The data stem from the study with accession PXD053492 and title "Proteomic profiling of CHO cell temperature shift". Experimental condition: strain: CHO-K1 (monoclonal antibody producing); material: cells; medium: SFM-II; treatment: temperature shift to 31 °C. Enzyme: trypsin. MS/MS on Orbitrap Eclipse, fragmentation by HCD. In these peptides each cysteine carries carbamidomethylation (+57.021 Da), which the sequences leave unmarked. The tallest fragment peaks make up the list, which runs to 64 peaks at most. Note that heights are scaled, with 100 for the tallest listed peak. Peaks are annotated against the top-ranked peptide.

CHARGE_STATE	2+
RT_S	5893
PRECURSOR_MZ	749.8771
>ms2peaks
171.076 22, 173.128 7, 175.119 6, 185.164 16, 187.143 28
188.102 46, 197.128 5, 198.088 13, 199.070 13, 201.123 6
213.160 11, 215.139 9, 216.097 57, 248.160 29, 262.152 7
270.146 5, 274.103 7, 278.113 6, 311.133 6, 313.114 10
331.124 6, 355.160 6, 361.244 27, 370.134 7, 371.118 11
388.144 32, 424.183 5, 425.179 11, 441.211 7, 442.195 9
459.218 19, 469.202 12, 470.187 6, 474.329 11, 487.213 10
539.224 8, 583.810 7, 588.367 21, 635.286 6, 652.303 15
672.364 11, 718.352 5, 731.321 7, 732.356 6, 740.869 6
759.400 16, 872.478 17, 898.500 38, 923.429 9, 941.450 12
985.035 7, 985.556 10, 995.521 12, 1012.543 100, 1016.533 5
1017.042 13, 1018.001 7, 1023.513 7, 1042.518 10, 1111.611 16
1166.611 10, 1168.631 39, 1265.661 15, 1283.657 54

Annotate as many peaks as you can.
248.160 y2; 361.244 y3; 474.329 y4; 588.367 y5; 898.500 y7; 1012.543 y8; 1111.611 y9; 1168.631 y10; 1283.657 y11; 216.097 b2; 331.124 b3; 388.144 b4; 487.213 b5; 995.521 y8-NH3; 198.088 b2-H2O; 199.070 b2-NH3; 313.114 b3-H2O; 370.134 b4-H2O; 371.118 b4-NH3; 469.202 b5-H2O; 470.187 b5-NH3; 188.102 a2; 459.218 a5; 740.869 precursor-H2O++; 187.143 internal LT-CO; 197.128 internal LT-H2O; 215.139 internal LT; 274.103 internal TDG; 278.113 internal YN; 425.179 internal NFY; 539.224 internal NFYN

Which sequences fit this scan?
NTDGVNFYNILTK (very strong)
Likely also present: LVSRPQDALEGVILSPSLEAR, charge 3, m/z 750.75; its peaks: 175.119 y1; 213.160 b2; 672.364 y6; 759.400 y7; 872.478 y8; 1166.611 b11